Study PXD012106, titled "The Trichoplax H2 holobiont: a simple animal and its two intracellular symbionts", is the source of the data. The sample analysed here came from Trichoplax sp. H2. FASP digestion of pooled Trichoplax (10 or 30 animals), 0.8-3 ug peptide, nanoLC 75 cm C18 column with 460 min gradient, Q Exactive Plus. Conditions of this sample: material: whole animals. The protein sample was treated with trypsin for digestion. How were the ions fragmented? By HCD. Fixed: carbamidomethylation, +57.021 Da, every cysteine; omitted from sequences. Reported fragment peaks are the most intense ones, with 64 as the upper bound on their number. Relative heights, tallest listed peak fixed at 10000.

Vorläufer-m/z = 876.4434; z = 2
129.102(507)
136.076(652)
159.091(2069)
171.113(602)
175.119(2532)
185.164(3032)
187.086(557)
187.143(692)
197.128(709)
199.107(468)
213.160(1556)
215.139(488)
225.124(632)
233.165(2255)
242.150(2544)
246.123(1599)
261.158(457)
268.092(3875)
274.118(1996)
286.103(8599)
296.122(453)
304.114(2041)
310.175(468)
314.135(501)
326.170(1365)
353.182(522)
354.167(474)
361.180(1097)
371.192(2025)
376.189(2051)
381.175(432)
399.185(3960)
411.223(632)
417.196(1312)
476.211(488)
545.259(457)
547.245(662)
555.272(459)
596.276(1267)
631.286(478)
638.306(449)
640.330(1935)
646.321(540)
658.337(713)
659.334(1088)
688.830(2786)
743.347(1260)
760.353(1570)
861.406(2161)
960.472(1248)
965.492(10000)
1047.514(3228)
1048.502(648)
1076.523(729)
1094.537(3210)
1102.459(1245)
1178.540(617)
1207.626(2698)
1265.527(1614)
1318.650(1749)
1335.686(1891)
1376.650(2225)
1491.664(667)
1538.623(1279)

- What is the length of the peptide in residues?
  The peptide is 16 residues long.

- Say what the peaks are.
  310.175: y2 +YK; 411.223: y3 +T; 640.330: y6 +SAA; 965.492: y9 +PLD; 1094.537: y10 +E; 1207.626: y11 +L; 1335.686: y12 +Q; 304.114: b3 +DST; 417.196: b4 +I; 545.259: b5 +Q; 658.337: b6 +L; 129.102: y1-H2O; 1076.523: y10-H2O; 1318.650: y12-NH3; 659.334: y12-H2O++; 286.103: b3-H2O; 399.185: b4-H2O; 187.143: int TI-CO; 197.128: int TI-H2O; 215.139: int TI; 242.150: int IQ; 326.170: int PLD; 353.182: int QLE-H2O; 371.192: int QLE; 136.076: imm. Y

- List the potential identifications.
  DSTIQLEPLDSAATYK (fairly high)
Likely interfering peptide: IFDPTMSVTNVADADR, charge 2, m/z 876.41; its peaks: 175.119: y1; 261.158: b2; 361.180: y3; 376.189: b3; 476.211: y4; 547.245: y5; 760.353: y7; 861.406: y8; 960.472: y9; 1178.540: y11; 1376.650: y13; 1491.664: y14